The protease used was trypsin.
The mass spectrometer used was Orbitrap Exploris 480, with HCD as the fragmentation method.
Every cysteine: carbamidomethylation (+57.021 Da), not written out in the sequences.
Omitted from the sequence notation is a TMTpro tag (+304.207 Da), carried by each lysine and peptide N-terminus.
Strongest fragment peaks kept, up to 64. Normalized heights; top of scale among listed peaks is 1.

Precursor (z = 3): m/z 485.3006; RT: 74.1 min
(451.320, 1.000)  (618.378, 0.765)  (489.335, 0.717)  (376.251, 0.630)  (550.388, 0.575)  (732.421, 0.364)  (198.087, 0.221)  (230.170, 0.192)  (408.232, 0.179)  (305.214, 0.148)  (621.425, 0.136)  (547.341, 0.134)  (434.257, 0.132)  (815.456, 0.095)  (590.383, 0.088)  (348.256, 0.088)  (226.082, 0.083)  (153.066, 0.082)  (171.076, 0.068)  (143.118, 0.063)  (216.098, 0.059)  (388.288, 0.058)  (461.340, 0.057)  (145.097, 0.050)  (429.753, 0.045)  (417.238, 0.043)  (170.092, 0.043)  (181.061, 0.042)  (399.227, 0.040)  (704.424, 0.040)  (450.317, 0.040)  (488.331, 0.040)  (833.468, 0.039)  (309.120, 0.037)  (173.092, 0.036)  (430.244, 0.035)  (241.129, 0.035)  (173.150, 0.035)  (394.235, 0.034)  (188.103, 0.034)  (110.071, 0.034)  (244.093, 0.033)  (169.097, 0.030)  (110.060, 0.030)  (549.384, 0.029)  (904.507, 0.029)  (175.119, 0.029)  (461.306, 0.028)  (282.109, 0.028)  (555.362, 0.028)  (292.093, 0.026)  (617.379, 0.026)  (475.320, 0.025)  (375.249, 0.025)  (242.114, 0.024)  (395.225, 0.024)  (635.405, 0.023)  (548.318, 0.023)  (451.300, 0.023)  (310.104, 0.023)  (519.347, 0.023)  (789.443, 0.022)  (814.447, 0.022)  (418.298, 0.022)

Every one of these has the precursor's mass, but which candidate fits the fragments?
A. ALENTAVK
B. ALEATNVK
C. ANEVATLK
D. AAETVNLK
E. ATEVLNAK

A, ALENTAVK. Ion matches (b and y): 9 for A, 6 for B, 3 for C, 2 for D and 3 for E.

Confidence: 99%
Annotated peaks:
- internal TA-CO, 145.097
- internal TA, 173.092
- internal NT-CO, 188.103
- internal NT-H2O, 198.087
- internal NT, 216.098
- internal EN-H2O, 226.082
- internal EN, 244.093
- whole tag, 305.214
- a1, 348.256
- b1, 376.251
- y1, 451.320
- a2, 461.340
- b2, 489.335
- y2, 550.388
- a3, 590.383
- b3, 618.378
- y3, 621.425
- a4, 704.424
- b4, 732.421
- b5-H2O, 815.456
- b5, 833.468
- b6, 904.507